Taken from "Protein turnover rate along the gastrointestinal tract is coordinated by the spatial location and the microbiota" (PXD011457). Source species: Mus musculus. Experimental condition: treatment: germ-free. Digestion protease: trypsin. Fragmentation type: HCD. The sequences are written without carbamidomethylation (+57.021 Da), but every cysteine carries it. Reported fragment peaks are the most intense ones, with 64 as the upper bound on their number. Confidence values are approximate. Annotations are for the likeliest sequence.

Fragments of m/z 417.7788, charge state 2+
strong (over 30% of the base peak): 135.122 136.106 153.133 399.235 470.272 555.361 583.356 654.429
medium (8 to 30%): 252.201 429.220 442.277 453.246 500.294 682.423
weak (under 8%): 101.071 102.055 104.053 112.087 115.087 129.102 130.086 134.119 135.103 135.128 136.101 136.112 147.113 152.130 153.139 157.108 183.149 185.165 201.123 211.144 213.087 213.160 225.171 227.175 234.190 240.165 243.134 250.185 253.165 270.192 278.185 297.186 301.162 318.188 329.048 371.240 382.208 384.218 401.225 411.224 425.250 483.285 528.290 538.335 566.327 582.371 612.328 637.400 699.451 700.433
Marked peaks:
| m/z | ion |
|---|---|
| 153.133 | y1+ |
| 252.201 | y2+ |
| 700.433 | y6+ |
| 470.272 | b4+ |
| 583.356 | b5+ |
| 682.423 | b6+ |
| 135.122 | y1-H2O+ |
| 136.106 | y1-NH3+ |
| 234.190 | y2-H2O+ |
| 453.246 | b4-NH3+ |
| 566.327 | b5-NH3+ |
| 442.277 | a4+ |
| 555.361 | a5+ |
| 654.429 | a6+ |
| 185.165 | int(LV-CO) |
| 201.123 | int(SL) |
| 213.160 | int(LV) |
Proposed peptide: K[Label:13C(6)]TFSLVK[Label:13C(6)]
Conf.: 85%
Other possibilities: something unlisted (15%)
Mods: a heavy SILAC label on K1 and a heavy SILAC label on K7
Calculated mass: 833.5413 Da
Share of listed intensity explained: 77%
Cleavages seen: 4 of 6
From protein: Muscarinic acetylcholine receptor M1 (Chrm1, P12657)
Position in protein: 353-359
Organism: Mus musculus
Measured neutral mass: 833.543 Da
Residues the ladder does not order: T2-S4